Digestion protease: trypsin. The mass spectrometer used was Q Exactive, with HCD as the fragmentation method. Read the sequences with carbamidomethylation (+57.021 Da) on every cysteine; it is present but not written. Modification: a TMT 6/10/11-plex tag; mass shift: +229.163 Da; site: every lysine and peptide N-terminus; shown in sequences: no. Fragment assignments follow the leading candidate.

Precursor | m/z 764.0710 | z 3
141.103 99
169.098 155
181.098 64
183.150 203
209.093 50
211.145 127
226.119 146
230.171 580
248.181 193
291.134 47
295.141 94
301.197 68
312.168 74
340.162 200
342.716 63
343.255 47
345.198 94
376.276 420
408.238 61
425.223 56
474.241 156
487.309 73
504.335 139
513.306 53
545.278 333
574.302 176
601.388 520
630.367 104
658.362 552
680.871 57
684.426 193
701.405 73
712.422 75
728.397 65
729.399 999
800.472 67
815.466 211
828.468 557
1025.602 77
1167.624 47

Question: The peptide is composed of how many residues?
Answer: 17 residues.

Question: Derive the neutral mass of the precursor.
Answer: That works out to 2289.191 Da: (m/z − 1.00728) × 3.

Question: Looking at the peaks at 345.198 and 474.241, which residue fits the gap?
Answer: A difference of 129.043 is observed; it matches glutamate (E), residue mass 129.043.

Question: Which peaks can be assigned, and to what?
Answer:
376.28  y1 +K
504.34  y2 +Q
601.39  y3 +P
301.20  y3^2+
345.20  b1 +D
474.24  b2 +E
545.28  b3 +A
658.36  b4 +L
729.40  b5 +A
828.47  b6 +V
1167.62  b10
487.31  y2-NH3
684.43  y4-H3PO4
342.72  y4-H3PO4^2+
815.47  y5-H3PO4
408.24  y5-H3PO4^2+
1025.60  y7-H3PO4
513.31  y7-H3PO4^2+
630.37  a4
701.41  a5
800.47  a6
141.10  int PA-CO
169.10  int PA
183.15  int PL-CO
211.15  int PL
226.12  int PQ
340.16  int PAGN
230.17  cleaved tag

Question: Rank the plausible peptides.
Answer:
- DEALAVPAGNPLMT(+79.97)PQK (near certain)

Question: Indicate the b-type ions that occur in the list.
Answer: b1, b2, b3, b4, b5, b6 and b10.

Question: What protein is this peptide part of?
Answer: Dedicator of cytokinesis protein 9 (Dock9, Q8BIK4), residues 1207 to 1223.

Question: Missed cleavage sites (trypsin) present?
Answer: Zero.

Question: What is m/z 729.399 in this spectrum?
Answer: The ion at m/z 729.399 is b5, corresponding to the first 5 residues (DEALA), charge 1+.